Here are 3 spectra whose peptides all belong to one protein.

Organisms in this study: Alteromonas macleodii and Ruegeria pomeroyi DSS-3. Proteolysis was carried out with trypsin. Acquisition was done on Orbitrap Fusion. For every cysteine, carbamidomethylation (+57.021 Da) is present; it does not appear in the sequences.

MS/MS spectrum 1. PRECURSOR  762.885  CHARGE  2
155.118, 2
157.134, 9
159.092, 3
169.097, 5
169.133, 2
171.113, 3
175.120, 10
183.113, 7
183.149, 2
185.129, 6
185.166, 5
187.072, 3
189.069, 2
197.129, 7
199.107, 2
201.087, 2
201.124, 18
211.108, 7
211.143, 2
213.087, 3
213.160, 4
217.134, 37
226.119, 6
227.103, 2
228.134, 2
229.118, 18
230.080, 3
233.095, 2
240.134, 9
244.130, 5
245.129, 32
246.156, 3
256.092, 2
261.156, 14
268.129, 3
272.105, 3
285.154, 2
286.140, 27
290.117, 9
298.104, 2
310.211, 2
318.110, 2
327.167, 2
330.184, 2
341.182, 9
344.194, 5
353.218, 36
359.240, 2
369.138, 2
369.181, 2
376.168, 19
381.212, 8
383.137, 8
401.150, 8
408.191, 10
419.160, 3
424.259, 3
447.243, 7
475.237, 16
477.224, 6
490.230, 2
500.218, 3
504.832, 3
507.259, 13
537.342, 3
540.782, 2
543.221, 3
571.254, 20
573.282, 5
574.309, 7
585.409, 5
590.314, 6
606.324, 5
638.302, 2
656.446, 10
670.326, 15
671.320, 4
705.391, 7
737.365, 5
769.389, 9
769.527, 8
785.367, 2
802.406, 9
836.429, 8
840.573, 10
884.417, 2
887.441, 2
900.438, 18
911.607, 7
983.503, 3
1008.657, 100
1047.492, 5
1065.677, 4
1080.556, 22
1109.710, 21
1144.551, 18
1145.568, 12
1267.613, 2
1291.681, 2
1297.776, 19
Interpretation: [-17.0265]-QVGIPFMVVYM[+15.9949]NK
Confidence: 99%
Annotated peaks: a2 (183.113); b2 (211.108); a3 (240.134); y2-NH3 (244.130); y2 (261.156); b3 (268.129); y3-CH4SO (344.194); a4 (353.218); b4 (381.212); y3 (408.191); y4-CH4SO (507.259); y4 (571.254); y5-CH4SO (606.324); y5 (670.326); y6-CH4SO (705.391); y6 (769.389); y7-CH4SO (836.429); y7 (900.438); y8-CH4SO (983.503); y8 (1047.492); y9-CH4SO (1080.556); y9 (1144.551)
Apparently also in the isolation window: VEGMTPAALALILAR, 2+, precursor 763.44. Ions: y1 (175.120); b2 (229.118); y2 (246.156); b3 (286.140); y3 (359.240); y5 (585.409); y6 (656.446); y7 (769.527); y9 (911.607); y10 (1008.657); y11 (1109.710)

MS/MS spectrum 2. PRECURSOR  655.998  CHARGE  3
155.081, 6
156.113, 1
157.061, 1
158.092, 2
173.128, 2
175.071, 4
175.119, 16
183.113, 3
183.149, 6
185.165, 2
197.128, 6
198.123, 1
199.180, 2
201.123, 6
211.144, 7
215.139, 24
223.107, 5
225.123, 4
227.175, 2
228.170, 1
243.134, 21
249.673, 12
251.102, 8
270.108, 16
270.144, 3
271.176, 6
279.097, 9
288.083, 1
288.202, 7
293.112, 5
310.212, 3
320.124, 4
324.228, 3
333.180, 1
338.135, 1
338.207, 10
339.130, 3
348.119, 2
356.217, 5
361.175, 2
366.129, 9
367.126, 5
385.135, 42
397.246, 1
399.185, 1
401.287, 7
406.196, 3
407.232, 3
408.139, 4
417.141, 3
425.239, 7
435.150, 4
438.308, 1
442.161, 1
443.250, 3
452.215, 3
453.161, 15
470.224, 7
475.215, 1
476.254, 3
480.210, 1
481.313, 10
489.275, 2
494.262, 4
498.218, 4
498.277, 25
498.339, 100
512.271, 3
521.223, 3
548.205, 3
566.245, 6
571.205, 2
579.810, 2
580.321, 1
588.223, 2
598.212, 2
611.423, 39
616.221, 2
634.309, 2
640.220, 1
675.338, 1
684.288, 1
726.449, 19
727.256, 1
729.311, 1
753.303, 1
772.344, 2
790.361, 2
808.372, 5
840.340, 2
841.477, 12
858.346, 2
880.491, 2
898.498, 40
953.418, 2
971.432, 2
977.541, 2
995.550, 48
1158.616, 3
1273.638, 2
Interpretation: ELLSSYDYPGDDIPIIR
Confidence: 99%
Annotated peaks: int. PG (155.081); int. SS-H2O (157.061); y1-NH3 (158.092); int. LS-CO (173.128); int. SS (175.071); y1 (175.119); int. LS-H2O (183.113); int. IP-CO (183.149); int. LL-CO (199.180); int. LS (201.123); int. IP (211.144); a2 (215.139); int. SY-CO (223.107); b2-H2O (225.123); int. LL (227.175); b2 (243.134); y4(2+) (249.673); int. SY (251.102); int. PGD (270.108); y2-NH3 (271.176); int. YD (279.097); int. GDD (288.083); y2 (288.202); int. SSY-H2O (320.124); int. IPI (324.228); int. SSY (338.135); b3-H2O (338.207); int. SYD-H2O (348.119); b3 (356.217); int. SYD (366.129); int. PGDD (385.135); y3 (401.287); b4-H2O (425.239); int. YDY (442.161); b4 (443.250); int. SSYD (453.161); y4-NH3 (481.313); y9-H2O(2+) (489.275); int. PGDDI (498.218); y9(2+) (498.277); y4 (498.339); b5-H2O (512.271); y10(2+) (579.810); y5 (611.423); b6-H2O (675.338); y6 (726.449); b7-H2O (790.361); b7 (808.372); y7 (841.477); y8-H2O (880.491); y8 (898.498); b8-H2O (953.418); b8 (971.432); y9-H2O (977.541); y9 (995.550); y10 (1158.616); y11 (1273.638)

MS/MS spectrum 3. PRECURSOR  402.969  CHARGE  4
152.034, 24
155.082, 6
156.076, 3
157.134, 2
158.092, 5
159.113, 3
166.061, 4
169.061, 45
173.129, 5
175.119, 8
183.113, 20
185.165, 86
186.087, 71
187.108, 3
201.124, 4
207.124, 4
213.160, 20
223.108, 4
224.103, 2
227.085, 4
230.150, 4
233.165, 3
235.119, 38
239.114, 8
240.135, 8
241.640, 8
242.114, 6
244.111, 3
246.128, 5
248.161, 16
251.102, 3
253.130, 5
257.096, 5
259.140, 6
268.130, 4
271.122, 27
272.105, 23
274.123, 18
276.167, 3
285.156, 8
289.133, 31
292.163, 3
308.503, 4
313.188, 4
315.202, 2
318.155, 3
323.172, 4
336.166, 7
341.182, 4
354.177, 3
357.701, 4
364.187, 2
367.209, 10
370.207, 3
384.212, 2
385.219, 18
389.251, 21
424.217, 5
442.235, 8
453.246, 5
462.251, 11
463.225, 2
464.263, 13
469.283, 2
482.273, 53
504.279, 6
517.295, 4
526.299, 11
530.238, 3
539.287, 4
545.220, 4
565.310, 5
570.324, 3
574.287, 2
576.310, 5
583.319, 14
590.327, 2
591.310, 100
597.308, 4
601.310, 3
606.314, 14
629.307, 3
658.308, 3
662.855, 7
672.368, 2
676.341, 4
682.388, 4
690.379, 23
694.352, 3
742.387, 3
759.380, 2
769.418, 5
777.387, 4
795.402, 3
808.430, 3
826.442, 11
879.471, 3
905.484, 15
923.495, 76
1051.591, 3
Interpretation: GQVLCKPGSVTPHTK
Confidence: 99%
Annotated peaks: int. PG (155.082); a2 (158.092); int. SV-CO (159.113); b2-NH3 (169.061); int. VT-CO (173.129); int. VT-H2O (183.113); b2 (186.087); int. SV (187.108); int. VT (201.124); int. PH-CO (207.124); int. PGS-H2O (224.103); y2-H2O (230.150); int. PH (235.119); int. HT (239.114); y4(2+) (241.640); int. PGS (242.114); int. LC-CO (246.128); y2 (248.161); b3-NH3 (268.130); int. LC (274.123); b3 (285.156); int. CK (289.133); y5(2+) (292.163); y9(3+) (308.503); int. TPH-H2O (318.155); int. TPH (336.166); int. PGSV (341.182); y3-H2O (367.209); int. KPGS (370.207); y3 (385.219); y12(3+) (442.235); y9-H2O(2+) (453.246); y9(2+) (462.251); y4-H2O (464.263); y4 (482.273); y10-H2O(2+) (517.295); y10(2+) (526.299); int. PGSVTP (539.287); y5-H2O (565.310); y5 (583.319); y11-H2O(2+) (597.308); y11(2+) (606.314); y12(2+) (662.855); y6 (682.388); y7 (769.418); y8-H2O (808.430); y8 (826.442); y9-H2O (905.484); y9 (923.495); y10 (1051.591)
Apparently also in the isolation window: IVSDITR, 2+, precursor 402.23. Ions: y1 (175.119); b2 (213.160); y2 (276.167); y3 (389.251); y4 (504.279); y5 (591.310); y6 (690.379)

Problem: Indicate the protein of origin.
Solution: Elongation factor Tu (tuf1, Q5LMR5, Ruegeria pomeroyi).

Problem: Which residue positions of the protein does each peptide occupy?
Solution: QVGIPFMVVYMNK (120-132), ELLSSYDYPGDDIPIIR (151-167), GQVLCKPGSVTPHTK (287-301).

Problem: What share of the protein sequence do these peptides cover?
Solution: The coverage comes to 45 of 391 residues, or 12%.